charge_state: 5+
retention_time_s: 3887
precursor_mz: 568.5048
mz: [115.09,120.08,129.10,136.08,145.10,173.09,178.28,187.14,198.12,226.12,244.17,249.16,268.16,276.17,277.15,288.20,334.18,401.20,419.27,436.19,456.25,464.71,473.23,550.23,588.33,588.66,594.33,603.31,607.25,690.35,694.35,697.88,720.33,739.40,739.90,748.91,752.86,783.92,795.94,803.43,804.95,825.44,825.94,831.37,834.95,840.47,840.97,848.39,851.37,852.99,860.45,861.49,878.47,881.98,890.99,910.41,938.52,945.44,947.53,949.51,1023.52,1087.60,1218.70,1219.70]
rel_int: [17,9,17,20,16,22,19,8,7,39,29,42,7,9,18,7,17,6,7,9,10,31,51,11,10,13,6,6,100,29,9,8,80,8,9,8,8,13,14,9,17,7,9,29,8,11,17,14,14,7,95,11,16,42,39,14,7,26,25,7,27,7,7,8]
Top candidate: ATLDFKPLHKPNGFITLPQLGNC[Carbamidomethyl]EK
Conf.: 90%
Modified residues: carbamidomethylation on C23
Chemical formula: C129H204N34O36S
Monoisotopic mass: 2837.4898 Da
Matched intensity: 53%
Order not fixed by the main ion series: A1-T2, L3-D4, F5-F14, C23-K25
Interpreted peaks: 120.08 (F immonium) | 129.10 (y1-H2O) | 145.10 (a2) | 173.09 (b2) | 198.12 (internal PQ-CO) | 226.12 (internal PQ) | 268.16 (b3-H2O) | 276.17 (internal FK) | 401.20 (b4) | 436.19 (y3) | 464.71 (y8-NH3 2+) | 473.23 (y8 2+) | 550.23 (y4) | 594.33 (b16 3+) | 607.25 (y5) | 720.33 (y6) | 783.92 (b14 2+) | 831.37 (y7-NH3) | 840.47 (b15 2+) | 840.97 (b15 2+ M+1) | 848.39 (y7) | 881.98 (b16-H2O 2+) | 890.99 (b16 2+) | 938.52 (b17-H2O 2+) | 945.44 (y8) | 947.53 (b17 2+)

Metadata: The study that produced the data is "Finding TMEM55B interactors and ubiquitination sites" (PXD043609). This sample is of Homo sapiens origin. The sample: strain: U2OS; material: cells; genotype: overexpression of TMEM55B-GFP; extract: GFP immunoprecipitation, gel bands. Proteins were cut into peptides with trypsin. Instrument: Orbitrap Fusion Lumos (fragmentation by HCD).